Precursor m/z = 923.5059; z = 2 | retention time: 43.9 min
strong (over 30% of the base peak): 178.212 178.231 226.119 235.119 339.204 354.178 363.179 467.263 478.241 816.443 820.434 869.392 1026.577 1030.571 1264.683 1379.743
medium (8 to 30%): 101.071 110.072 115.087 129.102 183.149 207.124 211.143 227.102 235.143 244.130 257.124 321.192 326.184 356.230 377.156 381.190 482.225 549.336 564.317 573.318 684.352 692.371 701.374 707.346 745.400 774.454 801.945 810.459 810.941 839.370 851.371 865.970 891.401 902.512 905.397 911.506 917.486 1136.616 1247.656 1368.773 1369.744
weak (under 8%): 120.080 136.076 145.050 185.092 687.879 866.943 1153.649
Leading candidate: IPQQPQQPLPLQPHQP
How sure: 98%
PTMs: none
Elemental formula: C84H132N24O23
Monoisotopic mass: 1844.9897 Da
Intensity explained: 59%
Backbone bonds with an ion: 12 of 15
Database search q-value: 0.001
Protein match: C hordein (I6TEV8)
Location: 277-292
Neutral mass: 1844.997 Da
Residues the ladder does not order: I1-P2, P10-Q12
Annotation: 101.071: imm(Q); 110.072: imm(H); 183.149: a2+; 211.143: b2+; 226.119: y2-H2O+; 227.102: y2-NH3+; 244.130: y2+; 321.192: b3-H2O+; 339.204: b3+; 354.178: internal PQQ; 363.179: y3-H2O+; 381.190: y3+; 467.263: b4+; 478.241: y4+; 564.317: b5+; 573.318: internal PLQPH; 692.371: b6+; 701.374: internal PLQPHQ; 707.346: internal PQQPQQ; 801.945: b14++; 816.443: y7+; 820.434: b7+; 865.970: b15++; 917.486: b8+; 1026.577: y9+; 1030.571: b9+; 1368.773: b12+; 1379.743: y12+

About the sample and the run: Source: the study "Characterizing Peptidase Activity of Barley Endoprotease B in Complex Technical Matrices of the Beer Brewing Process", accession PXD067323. Organisms in this study: Hordeum vulgare subsp. vulgare and Komagataella phaffii. The peptides went into the measurement without being digested by a protease. Spectra from Orbitrap Fusion Lumos, fragmentation method HCD.